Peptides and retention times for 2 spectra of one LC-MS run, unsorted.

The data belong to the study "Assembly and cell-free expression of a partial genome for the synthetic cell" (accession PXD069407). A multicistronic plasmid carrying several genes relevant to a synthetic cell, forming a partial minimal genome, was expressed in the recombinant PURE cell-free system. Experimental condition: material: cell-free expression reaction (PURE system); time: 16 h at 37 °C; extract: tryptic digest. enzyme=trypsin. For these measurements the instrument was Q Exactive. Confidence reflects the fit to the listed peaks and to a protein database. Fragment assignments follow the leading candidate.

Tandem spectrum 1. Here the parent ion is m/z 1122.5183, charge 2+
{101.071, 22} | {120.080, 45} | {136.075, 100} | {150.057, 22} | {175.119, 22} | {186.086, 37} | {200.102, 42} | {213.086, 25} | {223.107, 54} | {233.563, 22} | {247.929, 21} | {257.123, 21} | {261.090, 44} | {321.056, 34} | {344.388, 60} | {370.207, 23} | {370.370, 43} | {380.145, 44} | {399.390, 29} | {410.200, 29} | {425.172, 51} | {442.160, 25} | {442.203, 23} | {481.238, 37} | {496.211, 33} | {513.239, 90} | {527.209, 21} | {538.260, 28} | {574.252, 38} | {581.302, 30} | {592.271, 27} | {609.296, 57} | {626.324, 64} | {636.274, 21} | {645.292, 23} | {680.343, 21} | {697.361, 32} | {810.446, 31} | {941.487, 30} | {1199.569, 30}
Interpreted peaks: 150.057 [y1+ +M] | 442.160 [y3+ +YE] | 200.102 [b2+ +AQ] | 442.203 [b4+ +QN] | 513.239 [b5+ +A] | 626.324 [b6+ +I] | 697.361 [b7+ +A] | 810.446 [b8+ +L] | 941.487 [b9+ +M] | 1199.569 [b11+ +EE] | 261.090 [y2-H2O+] | 425.172 [b4-NH3+] | 496.211 [b5-NH3+] | 609.296 [b6-NH3+] | 186.086 [int(NA)] | 257.123 [int(QQ)] | 370.207 [int(NAIA)] | 380.145 [int(SYE)] | 527.209 [int(FSYE)] | 101.071 [imm(Q)] | 120.080 [imm(F)] | 136.075 [imm(Y)]
What it could be: {"AQQNAIALMEEIAANFSYEM": "99%"}
tR = 123.3 min

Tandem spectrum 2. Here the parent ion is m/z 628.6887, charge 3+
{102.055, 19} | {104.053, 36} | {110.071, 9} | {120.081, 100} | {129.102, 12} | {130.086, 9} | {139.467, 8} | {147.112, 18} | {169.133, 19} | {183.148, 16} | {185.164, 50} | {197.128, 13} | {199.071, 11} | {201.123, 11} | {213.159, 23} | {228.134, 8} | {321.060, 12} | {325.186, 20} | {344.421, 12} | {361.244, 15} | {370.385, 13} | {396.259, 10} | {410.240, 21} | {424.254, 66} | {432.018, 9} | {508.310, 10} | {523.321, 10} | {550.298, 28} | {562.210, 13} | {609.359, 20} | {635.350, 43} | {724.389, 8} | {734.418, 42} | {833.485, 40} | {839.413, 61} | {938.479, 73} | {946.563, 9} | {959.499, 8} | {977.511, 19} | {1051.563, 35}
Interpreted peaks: 147.112 [y1+ +K] | 361.244 [y3+ +TI] | 508.310 [y4+ +F] | 609.359 [y5+ +T] | 724.389 [y6+ +D] | 839.413 [y7+ +D] | 938.479 [y8+ +V] | 1051.563 [y9+ +L] | 197.128 [b2+ +PV] | 325.186 [b3+ +Q] | 424.254 [b4+ +V] | 635.350 [b7+ +PGG] | 734.418 [b8+ +V] | 833.485 [b9+ +V] | 946.563 [b10+ +L] | 129.102 [y1-H2O+] | 130.086 [y1-NH3+] | 169.133 [a2+] | 396.259 [a4+] | 185.164 [int(VL-CO)] | 213.159 [int(VL)] | 228.134 [int(VQ)] | 410.240 [int(PGGVV)] | 523.321 [int(PGGVVL)] | 120.081 [imm(F)]
What it could be: {"PVQVPGGVVLVDDTFTIK": "99%"}
tR = 106.8 min